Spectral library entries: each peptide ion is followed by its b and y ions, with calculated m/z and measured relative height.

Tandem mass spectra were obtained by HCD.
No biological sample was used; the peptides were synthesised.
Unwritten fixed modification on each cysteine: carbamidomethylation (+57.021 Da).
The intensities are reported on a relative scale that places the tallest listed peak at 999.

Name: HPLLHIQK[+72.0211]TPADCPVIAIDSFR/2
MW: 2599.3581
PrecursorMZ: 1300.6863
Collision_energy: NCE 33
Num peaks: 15
175.1190 461 y1
235.1190 599 b2
348.2030 223 b3
409.2194 999 y3
461.2871 573 b4
524.2463 180 y4
598.3460 274 b5
708.3675 243 y6
711.4301 203 b6
821.4516 185 y7
839.4886 255 b7
1017.5728 143 y9
1039.6047 276 b8
1140.6523 127 b9
1423.7692 148 b12

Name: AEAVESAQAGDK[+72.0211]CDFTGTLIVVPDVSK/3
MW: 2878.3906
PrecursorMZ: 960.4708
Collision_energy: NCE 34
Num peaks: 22
147.1128 57 y1
201.0870 183 b2
234.1448 83 y2
272.1241 263 b3
333.2133 122 y3
371.1925 105 b4
448.2402 35 y4
500.2351 63 b5
545.2930 999 y5
587.2672 45 b6
615.2858 23 b12 2+
644.3614 304 y6
658.3043 51 b7
743.4298 228 y7
786.3629 79 b8
856.5139 266 y8
857.4000 68 b9
969.5979 84 y9
1029.4484 35 b11
1070.6456 57 y10
1127.6670 110 y11
1228.7147 49 y12

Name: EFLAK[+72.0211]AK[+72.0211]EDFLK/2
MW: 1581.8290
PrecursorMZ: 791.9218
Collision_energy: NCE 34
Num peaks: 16
147.1128 234 y1
260.1969 172 y2
277.1183 767 b2
390.2024 195 b3
407.2653 204 y3
461.2395 58 b4
522.2922 256 y4
561.8057 99 y8 2+
597.3243 40 y9 2+
651.3348 329 y5
661.3555 36 b5
851.4509 451 y6
922.4880 999 y7
1122.6041 605 y8
1193.6412 639 y9
1306.7253 225 y10

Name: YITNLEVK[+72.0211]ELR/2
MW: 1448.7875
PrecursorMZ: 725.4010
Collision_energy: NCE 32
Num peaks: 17
175.1190 999 y1
277.1547 497 b2
288.2030 305 y2
378.2024 246 b3
417.2456 211 y3
479.7820 30 y7 2+
492.2453 42 b4
517.2819 37 b8 2+
605.3293 114 b5
617.3617 367 y4
716.4301 646 y5
833.4404 5 b7
845.4727 603 y6
958.5568 300 y7
1072.5997 336 y8
1173.6473 642 y9
1286.7314 8 y10

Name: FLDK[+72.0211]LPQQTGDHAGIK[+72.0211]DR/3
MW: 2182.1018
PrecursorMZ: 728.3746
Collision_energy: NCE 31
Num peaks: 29
175.1190 197 y1
261.1598 168 b2
290.1459 22 y2
302.1767 38 y4 2+
376.1867 71 b3
490.2620 45 y3
520.7596 64 y9 2+
571.2834 92 y10 2+
576.3028 146 b4
603.3461 51 y4
635.3127 88 y11 2+
658.3301 14 b11 2+
660.3675 119 y5
689.3868 50 b5
699.3420 93 y12 2+
731.4046 95 y6
747.8684 999 y13 2+
786.4396 3 b6
804.4105 276 y14 2+
847.4308 7 b15 2+
868.4636 117 y7
904.4685 101 y15 2+
947.4889 38 b16 2+
961.9819 109 y16 2+
1018.5240 38 y17 2+
1040.5120 129 y9
1141.5596 50 y10
1269.6182 102 y11
1494.7295 46 y13

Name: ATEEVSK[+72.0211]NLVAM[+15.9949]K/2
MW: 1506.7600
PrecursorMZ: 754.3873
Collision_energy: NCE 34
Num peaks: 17
147.1128 398 y1
173.0921 366 b2
294.1482 360 y2
302.1347 104 b3
365.1853 980 y3
431.1772 409 b4
464.2537 384 y4
530.2457 68 b5
577.3378 141 y5
617.2777 88 b6
691.3807 329 y6
891.4968 248 y7
978.5289 999 y8
1044.5208 73 b9
1077.5973 367 y9
1206.6399 197 y10
1335.6825 144 y11

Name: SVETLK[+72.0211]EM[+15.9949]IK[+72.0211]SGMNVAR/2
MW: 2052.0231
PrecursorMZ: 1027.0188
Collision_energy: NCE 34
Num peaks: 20
175.1190 535 y1
187.1077 672 b2
246.1561 314 y2
316.1503 252 b3
345.2245 140 y3
417.1980 371 b4
459.2674 274 y4
530.2820 109 b5
590.3079 71 y5
647.3293 430 y6
730.3981 74 b6
734.3614 999 y7
859.4407 70 b7
934.4775 878 y8
1006.4761 38 b8
1047.5615 398 y9
1194.5969 377 y10
1323.6395 498 y11
1523.7556 266 y12
1636.8397 55 y13

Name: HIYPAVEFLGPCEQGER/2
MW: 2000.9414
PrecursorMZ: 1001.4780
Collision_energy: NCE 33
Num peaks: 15
175.1190 166 y1
251.1503 870 b2
414.2136 310 b3
489.2416 74 y4
810.4145 60 b7
875.3676 163 y7
932.3890 501 y8
957.4828 57 b8
1045.4731 207 y9
1192.5415 239 y10
1321.5841 218 y11
1420.6526 104 y12
1491.6897 65 y13
1588.7424 999 y14
1751.8058 513 y15

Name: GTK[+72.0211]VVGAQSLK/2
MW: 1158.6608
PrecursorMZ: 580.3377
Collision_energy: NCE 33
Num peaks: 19
147.1128 83 y1
159.0764 44 b2
260.1969 42 y2
302.1767 37 y6 2+
343.1976 4 b7 2+
347.2289 134 y3
359.1925 336 b3
401.2451 14 y8 2+
458.2609 122 b4
475.2875 59 y4
501.3031 38 y9 2+
546.3246 86 y5
551.8270 7 y10 2+
557.3293 14 b5
603.3461 622 y6
685.3879 22 b7
702.4145 999 y7
801.4828 608 y8
1001.5990 124 y9

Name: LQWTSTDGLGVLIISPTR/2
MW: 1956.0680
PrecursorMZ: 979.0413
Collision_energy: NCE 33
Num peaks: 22
175.1190 241 y1
242.1499 999 b2
276.1666 21 y2
373.2194 249 y3
428.2292 162 b3
460.2514 735 y4
529.2769 86 b4
573.3355 400 y5
686.4196 372 y6
717.3566 35 b6
799.5036 547 y7
898.5720 187 y8
955.5935 993 y9
1002.4891 28 b9
1068.6776 163 y10
1125.6990 956 y11
1240.7260 447 y12
1271.6631 25 b12
1341.7737 460 y13
1428.8057 800 y14
1529.8534 685 y15
1715.9326 406 y16